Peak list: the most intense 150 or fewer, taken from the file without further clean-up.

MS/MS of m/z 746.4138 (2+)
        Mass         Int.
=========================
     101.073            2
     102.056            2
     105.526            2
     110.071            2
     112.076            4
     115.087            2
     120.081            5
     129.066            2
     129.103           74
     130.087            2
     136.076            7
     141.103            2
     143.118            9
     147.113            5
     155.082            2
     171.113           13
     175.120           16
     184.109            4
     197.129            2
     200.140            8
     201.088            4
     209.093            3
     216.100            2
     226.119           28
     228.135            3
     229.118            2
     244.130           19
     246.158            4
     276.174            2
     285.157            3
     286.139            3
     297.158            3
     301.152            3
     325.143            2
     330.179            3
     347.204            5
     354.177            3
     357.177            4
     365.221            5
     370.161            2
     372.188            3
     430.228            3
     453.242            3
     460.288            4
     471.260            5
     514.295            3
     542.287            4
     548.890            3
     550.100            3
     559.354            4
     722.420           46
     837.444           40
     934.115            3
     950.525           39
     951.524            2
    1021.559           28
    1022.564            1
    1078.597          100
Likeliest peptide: VADKGAIDYVLTAR, probability 0.99
Calculated mass: 1490.8093 Da; Mass error: +2.5 ppm; Explained intensity: 66%; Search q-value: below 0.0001; Protein match: Citrate lyase acyl carrier protein (citD, A0A0B7GXZ5); Protein positions: 64-77; Measured neutral mass: 1490.813 Da; Residues the ladder does not order: V1-A2
Peak identities: 101.073 int GA-CO | 129.066 int GA | 136.076 immonium Y | 143.118 a2 | 171.113 b2 | 175.120 y1 | 229.118 int ID | 244.130 int DK | 246.158 y2 | 286.139 b3 | 301.152 int DKG | 330.179 y3-NH3 | 347.204 y3 | 357.177 int GAID | 372.188 int ADKG | 453.242 b5-H2O | 460.288 y4 | 471.260 b5 | 514.295 a6 | 542.287 b6 | 559.354 y5 | 722.420 y6 | 837.444 y7 | 950.525 y8 | 951.524 y8 M+1 | 1021.559 y9 | 1022.564 y9 M+1 | 1078.597 y10

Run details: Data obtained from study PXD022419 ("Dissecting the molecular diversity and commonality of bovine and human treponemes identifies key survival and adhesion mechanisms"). Sample conditions: material: cell pellet. The protease here was trypsin. Mass spectrometer used: Q Exactive.